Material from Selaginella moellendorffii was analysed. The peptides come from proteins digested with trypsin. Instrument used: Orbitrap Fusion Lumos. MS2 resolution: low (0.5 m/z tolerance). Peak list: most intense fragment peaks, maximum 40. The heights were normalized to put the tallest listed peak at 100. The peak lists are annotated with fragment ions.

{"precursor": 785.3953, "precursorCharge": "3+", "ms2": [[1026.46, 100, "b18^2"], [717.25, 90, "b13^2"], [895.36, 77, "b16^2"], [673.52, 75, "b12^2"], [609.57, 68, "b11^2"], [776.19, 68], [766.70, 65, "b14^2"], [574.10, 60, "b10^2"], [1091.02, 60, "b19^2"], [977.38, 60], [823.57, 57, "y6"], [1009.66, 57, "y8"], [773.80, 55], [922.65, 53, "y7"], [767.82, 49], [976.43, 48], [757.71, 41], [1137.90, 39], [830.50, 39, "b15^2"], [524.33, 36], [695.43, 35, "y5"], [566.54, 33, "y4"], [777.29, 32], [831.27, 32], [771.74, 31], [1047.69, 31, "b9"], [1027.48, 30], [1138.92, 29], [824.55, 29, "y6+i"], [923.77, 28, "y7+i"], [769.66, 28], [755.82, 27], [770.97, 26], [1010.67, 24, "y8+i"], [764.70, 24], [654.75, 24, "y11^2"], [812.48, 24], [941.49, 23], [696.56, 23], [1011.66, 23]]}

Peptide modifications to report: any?
Yes, the peptide has oxidation on M1.

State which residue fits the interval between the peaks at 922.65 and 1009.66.
Taking the difference yields 87.01, in agreement with serine (S), residue mass 87.03.

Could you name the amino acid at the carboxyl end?
R, arginine.

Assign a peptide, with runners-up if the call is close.
M(+15.99)KDEPAFLVVAQSVQEYVER
Confidence: 99%
Other possibilities: none in contention

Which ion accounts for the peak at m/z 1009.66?
For m/z 1009.66, the assignment is y8: the last 8 residues (SVQEYVER), charge 1+.

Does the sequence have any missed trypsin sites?
1 in total, after K2.